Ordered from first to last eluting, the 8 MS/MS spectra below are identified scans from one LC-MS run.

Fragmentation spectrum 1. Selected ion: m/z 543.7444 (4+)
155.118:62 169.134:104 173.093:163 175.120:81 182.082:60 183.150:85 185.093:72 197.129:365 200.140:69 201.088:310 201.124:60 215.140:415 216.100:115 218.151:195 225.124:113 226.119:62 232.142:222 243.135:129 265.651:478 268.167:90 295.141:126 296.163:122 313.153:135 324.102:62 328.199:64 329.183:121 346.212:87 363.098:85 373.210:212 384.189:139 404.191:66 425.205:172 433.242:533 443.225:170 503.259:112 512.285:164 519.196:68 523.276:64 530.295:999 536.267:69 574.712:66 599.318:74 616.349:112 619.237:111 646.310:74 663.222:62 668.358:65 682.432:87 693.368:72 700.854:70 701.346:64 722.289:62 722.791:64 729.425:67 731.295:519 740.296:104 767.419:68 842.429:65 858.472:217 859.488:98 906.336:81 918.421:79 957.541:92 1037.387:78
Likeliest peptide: ELAEMDKHYC(+57.02)SDYPSQAK 90%
Intensity explained: 60% | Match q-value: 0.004 | Measured neutral mass: 2170.948 Da | Residues the ladder does not order: E1-L2, A3-D12, A17-K18
What each peak is: 218.151 = y2+; 346.212 = y3+; 433.242 = y4+; 530.295 = y5+; 265.651 = y5++; 243.135 = b2+; 740.296 = b12++; 200.140 = y2-H2O+; 201.124 = y2-NH3+; 328.199 = y3-H2O+; 329.183 = y3-NH3+; 512.285 = y5-H2O+; 225.124 = b2-H2O+; 296.163 = b3-H2O+; 425.205 = b4-H2O+; 731.295 = b12-H2O++; 215.140 = a2+; 173.093 = int(AE-CO); 185.093 = int(PS); 201.088 = int(AE); 216.100 = int(SQ); 295.141 = int(PSQ-H2O); 313.153 = int(PSQ); 324.102 = int(YC(+57.02)); 363.098 = int(C(+57.02)SD); 384.189 = int(PSQA)
Probably co-isolated: KVELIVGDGR, charge 2, m/z 543.32; its peaks: 175.120 = y1+; 232.142 = y2+; 404.191 = y4+; 503.259 = y5+; 729.425 = y7+; 858.472 = y8+; 957.541 = y9+

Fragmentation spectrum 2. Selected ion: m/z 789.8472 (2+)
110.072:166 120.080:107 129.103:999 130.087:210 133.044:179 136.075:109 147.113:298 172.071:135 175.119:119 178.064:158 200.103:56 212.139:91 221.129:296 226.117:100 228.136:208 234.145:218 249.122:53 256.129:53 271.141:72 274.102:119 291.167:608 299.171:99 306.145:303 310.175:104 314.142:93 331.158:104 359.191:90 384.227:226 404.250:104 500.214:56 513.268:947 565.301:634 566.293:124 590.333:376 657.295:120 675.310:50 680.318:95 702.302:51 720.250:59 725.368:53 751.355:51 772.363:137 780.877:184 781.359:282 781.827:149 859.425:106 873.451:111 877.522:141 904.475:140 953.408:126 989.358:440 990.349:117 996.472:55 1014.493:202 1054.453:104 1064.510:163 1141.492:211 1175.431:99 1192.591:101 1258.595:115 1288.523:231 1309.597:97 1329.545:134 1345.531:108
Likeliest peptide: C(+57.02)C(+57.02)GGERPGDWLGSK 99%
Intensity explained: 36% | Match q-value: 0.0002 | Measured neutral mass: 1577.680 Da | Residues the ladder does not order: G3-R6, P7-D9
What each peak is: 147.113 = y1+; 234.145 = y2+; 291.167 = y3+; 404.250 = y4+; 590.333 = y5+; 859.425 = y8+; 1258.595 = y12+; 720.250 = b6+; 989.358 = b9+; 1175.431 = b10+; 1288.523 = b11+; 1345.531 = b12+; 129.103 = y1-H2O+; 130.087 = y1-NH3+; 133.044 = a1+

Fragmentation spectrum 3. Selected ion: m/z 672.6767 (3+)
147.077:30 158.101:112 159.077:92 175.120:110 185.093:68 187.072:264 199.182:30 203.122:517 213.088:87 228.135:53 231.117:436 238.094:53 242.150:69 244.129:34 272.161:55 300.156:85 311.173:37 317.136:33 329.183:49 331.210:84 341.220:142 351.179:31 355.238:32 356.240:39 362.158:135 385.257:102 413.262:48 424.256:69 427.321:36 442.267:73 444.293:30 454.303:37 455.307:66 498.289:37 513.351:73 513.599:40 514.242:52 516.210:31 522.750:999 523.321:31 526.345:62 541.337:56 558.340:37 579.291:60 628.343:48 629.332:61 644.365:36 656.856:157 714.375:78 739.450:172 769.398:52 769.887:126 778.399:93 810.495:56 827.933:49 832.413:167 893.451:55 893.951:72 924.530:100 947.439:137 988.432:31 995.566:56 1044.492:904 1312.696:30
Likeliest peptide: MVMVQDGPYANAPEKPLR 99%
Intensity explained: 35% | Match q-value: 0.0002 | Measured neutral mass: 2015.008 Da | Residues the ladder does not order: M1-V2, P8-Y9, N11-A12, P13-E14, P16-L17
What each peak is: 175.120 = y1+; 385.257 = y3+; 513.351 = y4+; 739.450 = y6+; 924.530 = y8+; 995.566 = y9+; 498.289 = y9++; 628.343 = y11++; 1312.696 = y12+; 656.856 = y12++; 714.375 = y13++; 778.399 = y14++; 827.933 = y15++; 893.451 = y16++; 231.117 = b2+; 362.158 = b3+; 769.398 = y14-H2O++; 769.887 = y14-NH3++; 203.122 = a2+; 893.951 = y16++ iso1

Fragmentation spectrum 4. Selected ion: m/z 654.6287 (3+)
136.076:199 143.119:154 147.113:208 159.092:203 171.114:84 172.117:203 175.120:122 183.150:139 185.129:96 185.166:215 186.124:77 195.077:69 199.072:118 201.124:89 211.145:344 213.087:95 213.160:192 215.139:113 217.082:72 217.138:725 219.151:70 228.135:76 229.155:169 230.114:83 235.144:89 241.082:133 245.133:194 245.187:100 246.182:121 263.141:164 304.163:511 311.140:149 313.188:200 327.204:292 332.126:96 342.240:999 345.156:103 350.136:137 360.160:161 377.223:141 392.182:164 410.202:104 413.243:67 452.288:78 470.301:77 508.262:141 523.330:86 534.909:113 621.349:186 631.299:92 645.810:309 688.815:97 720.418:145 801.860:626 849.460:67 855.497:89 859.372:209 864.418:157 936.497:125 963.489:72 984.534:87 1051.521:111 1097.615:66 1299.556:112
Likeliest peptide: MLDPEDMVETERPDER 90%
Intensity explained: 26% | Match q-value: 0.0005 | Measured neutral mass: 1960.864 Da | Residues the ladder does not order: M1-L2, P4-E5, M7-D14
What each peak is: 175.120 = y1+; 304.163 = y2+; 631.299 = y10++; 688.815 = y11++; 801.860 = y13++; 534.909 = y13+++; 859.372 = y14++; 245.133 = b2+; 360.160 = b3+; 217.138 = a2+

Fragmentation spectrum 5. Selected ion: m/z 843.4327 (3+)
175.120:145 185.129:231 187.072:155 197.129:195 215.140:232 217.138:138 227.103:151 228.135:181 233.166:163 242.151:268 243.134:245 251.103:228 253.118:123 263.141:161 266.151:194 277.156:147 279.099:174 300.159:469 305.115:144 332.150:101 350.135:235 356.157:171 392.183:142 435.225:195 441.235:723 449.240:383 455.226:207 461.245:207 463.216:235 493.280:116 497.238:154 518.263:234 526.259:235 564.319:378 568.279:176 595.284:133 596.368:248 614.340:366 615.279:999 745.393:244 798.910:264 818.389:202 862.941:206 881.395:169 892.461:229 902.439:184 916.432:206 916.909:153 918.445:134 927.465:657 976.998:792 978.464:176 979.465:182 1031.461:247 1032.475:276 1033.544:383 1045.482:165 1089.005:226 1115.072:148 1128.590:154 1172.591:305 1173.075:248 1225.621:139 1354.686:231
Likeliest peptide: LADYLVEQTQALQESQDAPRPR 90%
Intensity explained: 32% | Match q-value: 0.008 | Measured neutral mass: 2527.276 Da | Residues the ladder does not order: L1-A2, T9-D17, A18-P21
What each peak is: 175.120 = y1+; 596.368 = y5+; 798.910 = y14++; 862.941 = y15++; 927.465 = y16++; 976.998 = y17++; 1033.544 = y18++; 1115.072 = y19++; 1172.591 = y20++; 185.129 = b2+; 300.159 = b3+; 463.216 = b4+; 455.226 = y8-NH3++; 918.445 = y16-H2O++; 435.225 = a4+; 350.135 = int(ADY); 392.183 = int(DYL)

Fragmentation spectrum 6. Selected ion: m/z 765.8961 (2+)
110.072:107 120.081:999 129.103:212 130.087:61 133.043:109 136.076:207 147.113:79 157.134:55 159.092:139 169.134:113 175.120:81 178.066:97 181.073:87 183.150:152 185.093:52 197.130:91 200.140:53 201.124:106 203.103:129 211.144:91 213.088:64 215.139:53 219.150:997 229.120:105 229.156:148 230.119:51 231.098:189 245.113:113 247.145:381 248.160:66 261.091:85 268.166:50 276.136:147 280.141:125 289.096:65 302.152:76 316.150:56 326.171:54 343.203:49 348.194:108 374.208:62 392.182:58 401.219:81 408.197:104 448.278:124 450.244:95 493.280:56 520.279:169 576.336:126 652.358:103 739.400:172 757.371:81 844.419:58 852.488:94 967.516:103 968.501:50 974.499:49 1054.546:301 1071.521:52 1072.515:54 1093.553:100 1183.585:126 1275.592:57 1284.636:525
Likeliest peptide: FVTESDLYQSLTK 99%
Intensity explained: 64% | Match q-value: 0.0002 | Measured neutral mass: 1529.778 Da | Residues the ladder does not order: F1-V2, S10-L11
What each peak is: 147.113 = y1+; 248.160 = y2+; 448.278 = y4+; 576.336 = y5+; 739.400 = y6+; 852.488 = y7+; 967.516 = y8+; 1054.546 = y9+; 1183.585 = y10+; 1284.636 = y11+; 247.145 = b2+; 348.194 = b3+; 129.103 = y1-H2O+; 130.087 = y1-NH3+; 219.150 = a2+; 757.371 = prec-NH3++; 197.130 = int(LT-H2O); 201.124 = int(VT); 203.103 = int(TE-CO); 213.088 = int(TE-H2O); 215.139 = int(LT); 229.120 = int(DL); 231.098 = int(TE); 316.150 = int(SDL); 392.182 = int(DLY); 120.081 = Imm-F; 136.076 = Imm-Y

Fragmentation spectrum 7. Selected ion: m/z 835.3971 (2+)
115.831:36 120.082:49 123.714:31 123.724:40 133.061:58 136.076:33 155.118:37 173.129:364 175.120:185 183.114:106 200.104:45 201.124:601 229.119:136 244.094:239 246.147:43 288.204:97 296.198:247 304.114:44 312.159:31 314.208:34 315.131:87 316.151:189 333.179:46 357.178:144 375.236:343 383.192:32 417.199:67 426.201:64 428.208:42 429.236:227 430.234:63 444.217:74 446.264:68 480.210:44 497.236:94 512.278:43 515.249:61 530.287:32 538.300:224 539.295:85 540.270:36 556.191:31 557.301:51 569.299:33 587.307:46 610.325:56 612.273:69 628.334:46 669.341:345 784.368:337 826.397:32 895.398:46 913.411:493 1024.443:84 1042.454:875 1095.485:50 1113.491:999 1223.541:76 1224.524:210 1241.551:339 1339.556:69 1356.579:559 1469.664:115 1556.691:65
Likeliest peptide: LSLDQAEEDMYSLR 99%
Intensity explained: 86% | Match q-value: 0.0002 | Measured neutral mass: 1668.780 Da | Residues the ladder does not order: none
What each peak is: 175.120 = y1+; 288.204 = y2+; 375.236 = y3+; 538.300 = y4+; 669.341 = y5+; 784.368 = y6+; 913.411 = y7+; 1042.454 = y8+; 1113.491 = y9+; 1241.551 = y10+; 1356.579 = y11+; 1469.664 = y12+; 1556.691 = y13+; 201.124 = b2+; 314.208 = b3+; 429.236 = b4+; 628.334 = b6+; 895.398 = y7-H2O+; 1024.443 = y8-H2O+; 1095.485 = y9-H2O+; 1223.541 = y10-H2O+; 1224.524 = y10-NH3+; 612.273 = y10-H2O++; 1339.556 = y11-NH3+; 183.114 = b2-H2O+; 296.198 = b3-H2O+; 540.270 = b5-NH3+; 610.325 = b6-H2O+; 173.129 = a2+; 200.104 = int(QA); 229.119 = int(LD); 244.094 = int(DQ); 315.131 = int(DQA); 316.151 = int(SLD); 357.178 = int(LDQ); 136.076 = Imm-Y

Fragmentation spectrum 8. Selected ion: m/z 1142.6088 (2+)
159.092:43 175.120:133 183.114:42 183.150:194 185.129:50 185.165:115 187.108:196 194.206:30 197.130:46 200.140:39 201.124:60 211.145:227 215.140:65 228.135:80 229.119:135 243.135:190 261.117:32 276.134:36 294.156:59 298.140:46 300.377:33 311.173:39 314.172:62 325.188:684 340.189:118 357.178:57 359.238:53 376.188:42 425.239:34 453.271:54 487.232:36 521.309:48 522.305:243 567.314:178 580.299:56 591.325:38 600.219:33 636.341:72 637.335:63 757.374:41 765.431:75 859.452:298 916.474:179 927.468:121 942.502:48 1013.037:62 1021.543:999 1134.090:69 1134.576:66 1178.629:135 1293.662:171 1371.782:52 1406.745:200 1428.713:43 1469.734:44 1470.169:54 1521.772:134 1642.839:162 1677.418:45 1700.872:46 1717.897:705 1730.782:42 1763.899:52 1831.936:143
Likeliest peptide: LEPLNPVDLDNWIKDYALR 99%
Intensity explained: 78% | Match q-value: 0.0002 | Measured neutral mass: 2283.203 Da | Residues the ladder does not order: L1-E2, P6-V7, N11-I13, A17-L18
What each peak is: 175.120 = y1+; 359.238 = y3+; 522.305 = y4+; 637.335 = y5+; 765.431 = y6+; 1178.629 = y9+; 1293.662 = y10+; 1406.745 = y11+; 1521.772 = y12+; 1717.897 = y14+; 859.452 = y14++; 1831.936 = y15+; 916.474 = y15++; 1021.543 = y17++; 243.135 = b2+; 340.189 = b3+; 453.271 = b4+; 567.314 = b5+; 1700.872 = y14-NH3+; 1013.037 = y17-NH3++; 215.140 = a2+; 1134.090 = prec-NH3++; 183.150 = int(PL-CO); 185.129 = int(AL); 197.130 = int(PV); 200.140 = int(LN-CO); 201.124 = int(DL-CO); 211.145 = int(PL); 228.135 = int(LN); 229.119 = int(DL); 311.173 = int(NPV); 325.188 = int(PLN); 425.239 = int(PVDL); 521.309 = int(PLNPV); 636.341 = int(PLNPVD); 159.092 = Imm-W

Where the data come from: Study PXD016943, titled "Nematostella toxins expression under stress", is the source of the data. The sample originates from Nematostella vectensis. The study asks how abiotic stress affects venom (toxin) production in the sea anemone Nematostella vectensis from populations along a latitudinal cline. For proteomics, female polyps from a Massachusetts and a North Carolina population were exposed to a combined stress (heat, salinity, UV) or kept at control conditions, and their proteomes were compared by label-free quantification, with control and stress samples run in pairs and technical triplicates. Sample details: material: whole polyps (3 females pooled); strain: North Carolina population; treatment: control (20 °C, normal conditions). The proteins were cleaved with trypsin. Instrument: Q Exactive (fragmentation by HCD).